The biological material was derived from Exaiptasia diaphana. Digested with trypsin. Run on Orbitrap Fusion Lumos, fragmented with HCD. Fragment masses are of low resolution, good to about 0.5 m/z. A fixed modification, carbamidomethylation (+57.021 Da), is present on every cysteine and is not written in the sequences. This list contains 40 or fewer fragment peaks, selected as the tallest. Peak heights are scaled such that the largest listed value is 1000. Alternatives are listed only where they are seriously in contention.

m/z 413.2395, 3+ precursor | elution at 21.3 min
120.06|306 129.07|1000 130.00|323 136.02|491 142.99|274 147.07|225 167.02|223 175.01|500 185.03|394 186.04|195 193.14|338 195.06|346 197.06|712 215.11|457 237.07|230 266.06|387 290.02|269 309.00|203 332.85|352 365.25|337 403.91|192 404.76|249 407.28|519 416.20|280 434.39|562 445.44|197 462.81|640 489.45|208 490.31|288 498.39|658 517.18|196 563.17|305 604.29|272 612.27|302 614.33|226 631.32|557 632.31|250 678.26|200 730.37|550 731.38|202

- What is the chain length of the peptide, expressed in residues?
  Number of residues: 11.

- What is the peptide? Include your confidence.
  {"ELAGHVTNLKR": 0.99}

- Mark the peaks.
  498.39,y9++
462.81,y8++
434.39,y7++
631.32,y5
730.37,y6
407.28,precursor-H2O+++
175.01,y1
215.11,a2
416.20,y3
290.02,y7+++
632.31,y5 M+1
614.33,y5-NH3
489.45,y9-H2O++
309.00,y8+++
731.38,y6 M+1

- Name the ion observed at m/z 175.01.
  The ion observed at m/z 175.01 is y1. It represents the last residue (R), charge 1+.

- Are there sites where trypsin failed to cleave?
  1 missed, following K10.

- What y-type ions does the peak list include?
  y1, y3, y5, y6, y7, y8 and y9.

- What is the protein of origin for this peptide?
  Ferritin (A0A913XC47), residues 143 to 153.